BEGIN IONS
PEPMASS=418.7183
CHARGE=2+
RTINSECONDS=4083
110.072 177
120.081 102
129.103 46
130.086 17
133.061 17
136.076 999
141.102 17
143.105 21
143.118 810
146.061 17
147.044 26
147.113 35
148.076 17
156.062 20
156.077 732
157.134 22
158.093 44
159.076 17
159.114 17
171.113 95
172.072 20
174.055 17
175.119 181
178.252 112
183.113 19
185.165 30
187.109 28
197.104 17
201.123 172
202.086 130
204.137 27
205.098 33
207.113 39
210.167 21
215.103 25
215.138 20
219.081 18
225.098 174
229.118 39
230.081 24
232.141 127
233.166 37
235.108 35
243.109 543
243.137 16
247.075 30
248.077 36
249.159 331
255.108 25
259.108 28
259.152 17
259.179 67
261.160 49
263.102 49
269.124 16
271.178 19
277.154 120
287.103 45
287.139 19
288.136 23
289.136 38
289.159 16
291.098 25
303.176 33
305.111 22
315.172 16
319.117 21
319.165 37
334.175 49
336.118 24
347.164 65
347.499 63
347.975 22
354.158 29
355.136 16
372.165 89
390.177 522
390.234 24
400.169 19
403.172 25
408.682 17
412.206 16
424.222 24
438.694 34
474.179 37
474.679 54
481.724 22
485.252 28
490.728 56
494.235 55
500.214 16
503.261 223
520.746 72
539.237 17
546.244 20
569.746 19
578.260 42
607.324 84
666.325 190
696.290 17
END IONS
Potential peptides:
1. GLYIFSH (confidence 0.95)
Theoretical neutral mass: 835.4228 Da
Precursor mass error: -0.9 ppm
Cleavages seen: 5 of 6
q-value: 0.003
Fragment annotation: H immonium = 110.072 | F immonium = 120.081 | Y immonium = 136.076 | a2 = 143.118 | y1 = 156.077 | b2 = 171.113 | internal FS-28 = 207.113 | y2-18 = 225.098 | internal IF-28 = 233.166 | internal FS = 235.108 | y2 = 243.109 | internal LY-28 = 249.159 | internal IF = 261.160 | internal LY = 277.154 | b3 = 334.175 | y3-18 = 372.165 | y3 = 390.177 | internal YIF = 424.222 | y4-18 = 485.252 | y4 = 503.261 | y5 = 666.325

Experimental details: Species of origin: Moorella thermoacetica ATCC 39073. Sample conditions: strain: ATCC 39073. The digest was prepared with trypsin. Recorded with HCD fragmentation (instrument: Orbitrap Fusion Lumos).